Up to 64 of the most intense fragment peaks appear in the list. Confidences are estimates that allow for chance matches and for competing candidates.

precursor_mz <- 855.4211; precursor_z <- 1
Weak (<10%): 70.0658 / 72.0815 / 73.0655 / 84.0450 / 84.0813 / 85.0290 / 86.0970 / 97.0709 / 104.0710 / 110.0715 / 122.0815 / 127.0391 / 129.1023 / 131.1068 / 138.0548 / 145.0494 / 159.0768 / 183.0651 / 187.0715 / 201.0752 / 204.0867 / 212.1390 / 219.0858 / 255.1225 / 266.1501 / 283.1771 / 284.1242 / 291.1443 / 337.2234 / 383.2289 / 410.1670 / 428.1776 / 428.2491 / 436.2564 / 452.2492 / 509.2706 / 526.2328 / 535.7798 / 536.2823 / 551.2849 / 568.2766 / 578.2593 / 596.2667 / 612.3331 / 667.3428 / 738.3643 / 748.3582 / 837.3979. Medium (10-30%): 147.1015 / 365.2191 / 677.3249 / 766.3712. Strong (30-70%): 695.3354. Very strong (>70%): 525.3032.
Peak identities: 428.2491 = y5, 525.3032 = y6 +P, 612.3331 = y7 +S, 187.0715 = b2 +GE, 428.1776 = b5 +GSP, 596.2667 = b7 +PA, 695.3354 = b8 +V, 766.3712 = b9 +A, 410.1670 = b5-H2O, 578.2593 = b7-H2O, 677.3249 = b8-H2O, 748.3582 = b9-H2O, 159.0768 = a2, 667.3428 = a8, 266.1501 = int(PPA), 365.2191 = int(PPAV), 436.2564 = int(PPAVA), 70.0658 = immonium P, 72.0815 = immonium V, 84.0450 = immonium E-H2O
Best hit: GEGSPPAVAA
P(correct): 99%
PTMs: none
Molecular formula: C36H58N10O14
Theoretical neutral mass: 854.4134 Da
Precursor error: +0.5 ppm
Share of listed intensity explained: 72%
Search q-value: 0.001
Observed mass: 854.414 Da
Order not fixed by the main ion series: G1-E2, P6-A7

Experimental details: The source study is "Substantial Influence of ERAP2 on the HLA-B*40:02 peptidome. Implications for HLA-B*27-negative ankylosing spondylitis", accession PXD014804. Species of origin: Homo sapiens. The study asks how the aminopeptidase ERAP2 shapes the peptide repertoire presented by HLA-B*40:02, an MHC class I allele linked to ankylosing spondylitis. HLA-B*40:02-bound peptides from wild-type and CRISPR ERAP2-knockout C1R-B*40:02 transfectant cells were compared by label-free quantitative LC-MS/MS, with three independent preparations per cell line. Recorded for this sample: strain: HMy2.C1R transfected with HLA-B*40:02; material: B lymphoblastoid cells; extract: HLA class I-bound peptides (W6/32 immunoaffinity, acid elution). No protease was added before measurement. Tandem mass spectra were obtained on Q Exactive by means of HCD fragmentation.